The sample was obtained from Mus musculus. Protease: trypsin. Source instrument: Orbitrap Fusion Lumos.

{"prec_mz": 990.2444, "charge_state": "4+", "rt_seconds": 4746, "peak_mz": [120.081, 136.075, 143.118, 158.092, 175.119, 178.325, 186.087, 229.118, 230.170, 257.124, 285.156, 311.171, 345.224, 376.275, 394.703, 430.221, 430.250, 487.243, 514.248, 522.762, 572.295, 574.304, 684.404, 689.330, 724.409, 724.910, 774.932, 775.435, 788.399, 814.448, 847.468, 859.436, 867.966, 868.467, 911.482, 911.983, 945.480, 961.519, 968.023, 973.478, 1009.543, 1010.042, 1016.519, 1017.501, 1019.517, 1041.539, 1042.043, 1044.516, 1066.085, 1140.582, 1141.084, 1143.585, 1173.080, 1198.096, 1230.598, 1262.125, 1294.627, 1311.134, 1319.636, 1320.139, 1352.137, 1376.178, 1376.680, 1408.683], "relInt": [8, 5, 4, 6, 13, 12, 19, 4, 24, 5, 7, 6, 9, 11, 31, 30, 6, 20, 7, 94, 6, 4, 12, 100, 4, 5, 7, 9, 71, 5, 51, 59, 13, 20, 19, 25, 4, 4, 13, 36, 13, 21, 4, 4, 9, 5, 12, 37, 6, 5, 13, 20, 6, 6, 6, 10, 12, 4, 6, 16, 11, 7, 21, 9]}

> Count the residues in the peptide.
34 residues long.

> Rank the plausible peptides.
- [+229.1629]-AEGSDVANAVLDGADC[+45.9877]IM[+15.9949]LSGETAK[+229.1629]GDYPLEAVR | 0.90

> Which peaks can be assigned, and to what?
136.075 → Imm-Y
158.092 → y1-NH3
175.119 → y1
186.087 → int(AN)
229.118 → int(LD)
230.170 → whole tag
257.124 → int(ANA)
285.156 → int(VAN)
345.224 → y3
430.250 → b2
574.304 → b4
684.404 → y6
689.330 → b5
724.409 → y11^2
724.910 → y11^2 iso1
774.932 → y12^2
775.435 → y12^2 iso1
788.399 → b6
847.468 → y7
859.436 → b7
867.966 → y14^2
868.467 → y14^2 iso1
911.482 → y15^2
911.983 → y15^2 iso1
945.480 → a8
968.023 → y16^2
973.478 → b8
1009.543 → y17-CH4SO^2
1010.042 → y17-CH4SO^2 iso1
1016.519 → a9
1019.517 → y9
1041.539 → y17^2
1042.043 → y17^2 iso1
1044.516 → b9
1143.585 → b10